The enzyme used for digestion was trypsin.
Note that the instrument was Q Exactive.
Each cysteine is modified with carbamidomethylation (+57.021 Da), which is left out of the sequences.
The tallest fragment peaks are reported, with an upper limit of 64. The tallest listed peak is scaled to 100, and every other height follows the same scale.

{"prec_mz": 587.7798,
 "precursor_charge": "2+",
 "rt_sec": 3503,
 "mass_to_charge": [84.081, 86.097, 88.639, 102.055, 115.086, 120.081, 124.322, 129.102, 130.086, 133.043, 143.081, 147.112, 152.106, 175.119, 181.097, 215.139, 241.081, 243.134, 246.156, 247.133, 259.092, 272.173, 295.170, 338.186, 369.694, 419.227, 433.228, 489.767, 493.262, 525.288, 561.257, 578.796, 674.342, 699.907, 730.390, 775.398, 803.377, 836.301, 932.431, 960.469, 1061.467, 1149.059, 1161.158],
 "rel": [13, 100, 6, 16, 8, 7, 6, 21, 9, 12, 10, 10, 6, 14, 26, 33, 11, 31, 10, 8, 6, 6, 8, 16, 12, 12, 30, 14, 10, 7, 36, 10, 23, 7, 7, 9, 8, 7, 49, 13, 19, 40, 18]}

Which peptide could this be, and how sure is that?
- IEEELGEEAR (90%)

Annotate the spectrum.
mz,ion
175.12,y1 +R
246.16,y2 +A
561.26,y5 +GEE
674.34,y6 +L
803.38,y7 +E
932.43,y8 +E
1061.47,y9 +E
243.13,b2 +IE
215.14,a2
241.08,internal EE-H2O
259.09,internal EE
86.10,L/I immonium
102.06,E immonium